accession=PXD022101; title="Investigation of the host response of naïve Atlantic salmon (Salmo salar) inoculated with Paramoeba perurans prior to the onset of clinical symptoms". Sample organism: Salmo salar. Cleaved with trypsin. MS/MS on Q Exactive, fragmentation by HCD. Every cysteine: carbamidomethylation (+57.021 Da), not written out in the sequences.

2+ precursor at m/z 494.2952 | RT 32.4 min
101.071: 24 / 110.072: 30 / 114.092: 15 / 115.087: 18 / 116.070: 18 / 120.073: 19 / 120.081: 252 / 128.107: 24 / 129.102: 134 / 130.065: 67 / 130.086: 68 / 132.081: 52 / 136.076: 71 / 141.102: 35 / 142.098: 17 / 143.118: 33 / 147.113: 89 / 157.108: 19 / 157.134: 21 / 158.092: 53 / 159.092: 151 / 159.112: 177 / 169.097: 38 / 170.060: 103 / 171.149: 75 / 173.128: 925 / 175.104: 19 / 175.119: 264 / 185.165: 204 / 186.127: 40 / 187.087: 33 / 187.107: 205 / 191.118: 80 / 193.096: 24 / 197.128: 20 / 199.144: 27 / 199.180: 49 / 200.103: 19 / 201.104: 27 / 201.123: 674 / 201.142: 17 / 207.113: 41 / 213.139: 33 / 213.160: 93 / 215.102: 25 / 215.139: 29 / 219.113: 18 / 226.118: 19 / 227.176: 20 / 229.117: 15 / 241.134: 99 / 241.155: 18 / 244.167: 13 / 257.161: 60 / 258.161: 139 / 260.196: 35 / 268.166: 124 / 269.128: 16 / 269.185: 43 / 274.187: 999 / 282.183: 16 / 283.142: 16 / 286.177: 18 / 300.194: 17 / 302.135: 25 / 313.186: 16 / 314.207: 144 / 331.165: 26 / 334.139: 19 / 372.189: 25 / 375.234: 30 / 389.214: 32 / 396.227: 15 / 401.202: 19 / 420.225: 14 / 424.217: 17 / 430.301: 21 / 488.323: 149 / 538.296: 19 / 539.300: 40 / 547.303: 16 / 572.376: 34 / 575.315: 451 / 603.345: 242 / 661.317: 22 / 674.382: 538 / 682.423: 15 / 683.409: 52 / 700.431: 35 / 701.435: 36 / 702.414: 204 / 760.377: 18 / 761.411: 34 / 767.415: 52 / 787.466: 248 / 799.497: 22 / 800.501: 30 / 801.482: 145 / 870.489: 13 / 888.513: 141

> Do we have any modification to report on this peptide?
None to report.

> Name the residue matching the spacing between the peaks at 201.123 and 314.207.
The separation is 113.084, consistent with leucine or isoleucine (L/I) at residue mass 113.084.

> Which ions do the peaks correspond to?
y1 at 175.119, y2 at 274.187, y3 at 389.214, y5 at 575.315, y6 at 674.382, y7 at 787.466, b2 at 201.123, b3 at 314.207, y1-H2O at 157.108, y1-NH3 at 158.092, y2-NH3 at 257.161, y3-NH3 at 372.189, a2 at 173.128, internal VS-CO at 159.112, internal VS-H2O at 169.097, internal IV-CO at 185.165, internal VS at 187.107, internal LI-CO at 199.180, internal IV at 213.160, internal VD at 215.102, internal LI at 227.176, internal VSV-H2O at 268.166, internal IVS-H2O at 282.183, internal VSV at 286.177, internal IVS at 300.194, internal SVD at 302.135, internal VSVD at 401.202

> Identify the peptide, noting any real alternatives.
SLIVSVDVR
Match probability: 98%

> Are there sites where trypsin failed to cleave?
Count: 0.

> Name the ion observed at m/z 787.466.
m/z 787.466: y7, the last 7 residues (IVSVDVR), charge 1+.